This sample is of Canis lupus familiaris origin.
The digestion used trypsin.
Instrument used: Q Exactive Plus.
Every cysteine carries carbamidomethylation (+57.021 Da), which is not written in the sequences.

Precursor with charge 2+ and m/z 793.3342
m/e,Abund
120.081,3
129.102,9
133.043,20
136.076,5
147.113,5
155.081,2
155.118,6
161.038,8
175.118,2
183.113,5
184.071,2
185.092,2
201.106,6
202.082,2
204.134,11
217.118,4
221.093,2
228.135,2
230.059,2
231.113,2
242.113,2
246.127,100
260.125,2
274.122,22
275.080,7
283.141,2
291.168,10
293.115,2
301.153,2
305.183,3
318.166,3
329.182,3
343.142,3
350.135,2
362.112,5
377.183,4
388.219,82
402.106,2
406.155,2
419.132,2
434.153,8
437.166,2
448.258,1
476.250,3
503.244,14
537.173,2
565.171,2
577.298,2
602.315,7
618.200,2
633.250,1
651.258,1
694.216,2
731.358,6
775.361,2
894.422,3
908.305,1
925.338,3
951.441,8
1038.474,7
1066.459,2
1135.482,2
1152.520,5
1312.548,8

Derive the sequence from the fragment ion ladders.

The precursor, m/z 793.3342 with charge state 2+, has neutral mass 1584.654 Da.

Reading from the C-terminal end, the y series starts at water plus a proton (19.018):
y1 147.113: +128.095 = K
y2 204.134: +57.021 = G
y3 291.168: +87.034 = S
y4 388.219: +97.051 = P
y5 503.244: +115.025 = D
y6 602.315: +99.071 = V
y7 731.358: +129.043 = E
y8 894.422: +163.064 = Y
y9 951.441: +57.019 = G
y10 1038.474: +87.033 = S
y11 1152.520: +114.046 = N
y12 1312.548: +160.028 = C(+57.02)
Spacing between the final y ion and MH+: 273.11 = possibly C(+57.02) + L/I, or S + W

b ions, from the N-terminus, starting at a proton (1.007):
b2 274.122: +273.115 = possibly C(+57.02) + L/I, or S + W
b3 434.153: +160.031 = C(+57.02)

Result: <273.115>CNSGYEVDPSGK, incomplete where a mass is shown.

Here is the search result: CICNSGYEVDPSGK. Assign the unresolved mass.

Gap 273.115 -> C(+57.02)I (273.115)
The whole peptide comes to 1584.655 Da, against 1584.654 measured.

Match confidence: 99%
Labelled peaks:
246.127	a2+
388.219	y4+
274.122	b2+
133.043	a1+
503.244	y5+
204.134	y2+
291.168	y3+
129.102	y1-H2O+
434.153	b3+
951.441	y9+
1312.548	y12+
275.080	int CN
602.315	y6+
1038.474	y10+
731.358	y7+
147.113	y1+
362.112	int CNS
136.076	Y immonium
1152.520	y11+
894.422	y8+
242.113	int PSG
185.092	int PS
293.115	int YE
350.135	int GYE
406.155	a3+
419.132	int CNSG
1135.482	y11-NH3+
184.071	int NS-H2O
437.166	int SGYE
221.093	int GY
618.200	b5-NH3+
202.082	int NS